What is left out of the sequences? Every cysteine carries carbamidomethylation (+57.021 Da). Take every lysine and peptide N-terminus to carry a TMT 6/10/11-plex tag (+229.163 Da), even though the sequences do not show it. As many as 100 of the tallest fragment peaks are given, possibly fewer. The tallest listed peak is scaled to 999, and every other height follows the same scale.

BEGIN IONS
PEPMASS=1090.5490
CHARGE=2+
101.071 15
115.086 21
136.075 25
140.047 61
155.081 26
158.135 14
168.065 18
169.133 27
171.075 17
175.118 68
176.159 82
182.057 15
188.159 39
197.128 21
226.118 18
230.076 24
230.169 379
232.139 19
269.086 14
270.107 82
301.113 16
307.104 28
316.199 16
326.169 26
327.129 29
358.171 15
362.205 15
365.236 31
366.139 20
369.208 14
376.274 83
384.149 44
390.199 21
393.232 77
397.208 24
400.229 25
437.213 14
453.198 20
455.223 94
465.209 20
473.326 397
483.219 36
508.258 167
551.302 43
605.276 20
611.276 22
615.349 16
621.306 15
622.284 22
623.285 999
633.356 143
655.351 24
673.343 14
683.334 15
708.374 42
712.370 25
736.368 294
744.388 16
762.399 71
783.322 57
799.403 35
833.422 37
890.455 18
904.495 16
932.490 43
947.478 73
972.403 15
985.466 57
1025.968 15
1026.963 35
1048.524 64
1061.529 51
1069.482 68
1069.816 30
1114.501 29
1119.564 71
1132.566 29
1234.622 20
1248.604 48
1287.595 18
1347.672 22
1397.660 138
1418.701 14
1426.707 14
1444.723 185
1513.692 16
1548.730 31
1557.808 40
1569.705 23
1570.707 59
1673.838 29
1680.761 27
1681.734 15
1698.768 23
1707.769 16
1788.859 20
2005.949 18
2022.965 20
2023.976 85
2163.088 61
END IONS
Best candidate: YDDIPVEATGQECPK - high, 99%
Elemental formula: C89[13C]8H152N20[15N]2O32S | Monoisotopic mass: 2179.0873 Da | Precursor error: -1.8 ppm | Backbone bonds with an ion: 14 of 14 | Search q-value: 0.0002 | Species: Nematostella vectensis
Fragment ions:
101.071 → imm(Q)
136.075 → imm(Y)
169.133 → internal-PV-CO
197.128 → internal-PV
230.169 → cleaved tag
326.169 → internal-DIP
358.171 → internal-ATGQ
365.236 → a1
376.274 → y1
393.232 → b1
397.208 → internal-PVEA
473.326 → y2
508.258 → b2
605.276 → b3-H2O
615.349 → y3-H2O
623.285 → b3
633.356 → y3
708.374 → a4
736.368 → b4
744.388 → y4-H2O
762.399 → y4
833.422 → b5
890.455 → y5
904.495 → a6
932.490 → b6
947.478 → y6
1048.524 → y7
1061.529 → b7
1119.564 → y8
1132.566 → b8
1248.604 → y9
1347.672 → y10
1418.701 → b11
1426.707 → y11-H2O
1444.723 → y11
1557.808 → y12
1707.769 → b13

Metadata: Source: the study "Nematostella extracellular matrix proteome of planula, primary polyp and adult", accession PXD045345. The sample originates from Nematostella vectensis. Sample details: material: decellularized mesoglea (extracellular matrix). The digesting enzyme was trypsin. Note that the instrument was Q Exactive.